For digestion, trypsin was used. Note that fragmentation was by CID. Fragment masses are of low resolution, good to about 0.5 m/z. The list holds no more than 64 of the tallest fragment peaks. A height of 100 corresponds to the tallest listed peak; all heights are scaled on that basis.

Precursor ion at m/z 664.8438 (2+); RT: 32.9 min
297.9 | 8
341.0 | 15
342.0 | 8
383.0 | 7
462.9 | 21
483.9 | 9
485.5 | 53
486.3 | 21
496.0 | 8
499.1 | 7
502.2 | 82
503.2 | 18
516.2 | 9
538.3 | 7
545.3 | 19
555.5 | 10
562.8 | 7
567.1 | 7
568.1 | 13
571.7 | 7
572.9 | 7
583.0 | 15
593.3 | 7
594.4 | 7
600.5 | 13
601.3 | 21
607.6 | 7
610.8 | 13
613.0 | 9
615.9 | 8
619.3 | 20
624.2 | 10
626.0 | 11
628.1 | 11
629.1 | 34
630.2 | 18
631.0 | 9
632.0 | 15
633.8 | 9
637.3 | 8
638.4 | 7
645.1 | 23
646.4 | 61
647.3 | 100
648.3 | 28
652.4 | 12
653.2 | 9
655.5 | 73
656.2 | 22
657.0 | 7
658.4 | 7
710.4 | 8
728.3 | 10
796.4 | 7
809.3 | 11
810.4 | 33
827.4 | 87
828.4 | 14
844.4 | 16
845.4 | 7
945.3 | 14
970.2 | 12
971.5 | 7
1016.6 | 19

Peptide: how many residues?
13 residues long.

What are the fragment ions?
502.2 y4; 601.3 y5 +V; 844.4 y8 +GDA; 945.3 y9 +T; 1016.6 y10 +A; 728.3 b8; 827.4 b9 +V; 710.4 b8-H2O; 809.3 b9-H2O; 810.4 b9-NH3; 655.5 prec-H2O++; 503.2 y4 iso1; 828.4 b9 iso1; 845.4 y8 iso1

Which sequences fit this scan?
VNVATGDAVPETR [very strong, 99%]

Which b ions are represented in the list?
b8 and b9.